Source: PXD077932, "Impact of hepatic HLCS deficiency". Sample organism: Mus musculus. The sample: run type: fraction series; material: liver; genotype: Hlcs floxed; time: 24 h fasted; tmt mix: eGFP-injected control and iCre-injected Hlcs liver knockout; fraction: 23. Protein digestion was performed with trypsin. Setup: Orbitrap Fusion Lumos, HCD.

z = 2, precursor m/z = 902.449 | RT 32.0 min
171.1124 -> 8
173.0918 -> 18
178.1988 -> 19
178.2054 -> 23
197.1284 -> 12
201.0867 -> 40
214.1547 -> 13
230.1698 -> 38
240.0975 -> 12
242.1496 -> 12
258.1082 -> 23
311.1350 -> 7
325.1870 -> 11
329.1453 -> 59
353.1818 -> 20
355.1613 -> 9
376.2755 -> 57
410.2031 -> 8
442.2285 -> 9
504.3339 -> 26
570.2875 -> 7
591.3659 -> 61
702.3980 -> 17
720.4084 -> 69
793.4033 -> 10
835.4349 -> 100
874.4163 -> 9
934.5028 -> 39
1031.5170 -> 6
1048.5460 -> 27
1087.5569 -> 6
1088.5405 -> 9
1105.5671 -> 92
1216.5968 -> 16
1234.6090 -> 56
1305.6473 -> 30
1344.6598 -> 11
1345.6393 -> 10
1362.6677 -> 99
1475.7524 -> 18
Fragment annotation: [(835.4349, "y5+"), (1362.6677, "y11+"), (1105.5671, "y8+"), (720.4084, "y4+"), (591.3659, "y3+"), (329.1453, "b3+"), (376.2755, "y1+"), (1234.6090, "y9+"), (201.0867, "b2+"), (934.5028, "y6+"), (230.1698, "intact tag"), (1305.6473, "y10+"), (1048.5460, "y7+"), (504.3339, "y2+"), (258.1082, "EQ internal"), (1475.7524, "y12+"), (173.0918, "a2+"), (702.3980, "y4-H2O+"), (1216.5968, "y9-H2O+"), (214.1547, "QL-CO internal"), (242.1496, "QL internal"), (240.0975, "EQ-H2O internal"), (1344.6598, "y11-H2O+"), (793.4033, "y13-H2O++"), (1345.6393, "y11-NH3+"), (442.2285, "b4+"), (1088.5405, "y8-NH3+"), (171.1124, "LG internal"), (311.1350, "b3-H2O+"), (570.2875, "b6+"), (1031.5170, "y7-NH3+"), (1087.5569, "y8-H2O+")]
Call: AEQLGAEGNVDESQK(+229.16) (prob. 99%)
Chemical formula: C71[13C]4H123N20[15N]O30; Calculated mass: 1802.8849 Da; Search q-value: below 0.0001; Source protein: Putative RNA-binding protein Luc7-like 1 (Luc7l, Q9CYI4); Position in protein: 140-154; Precursor neutral mass: 1802.883 Da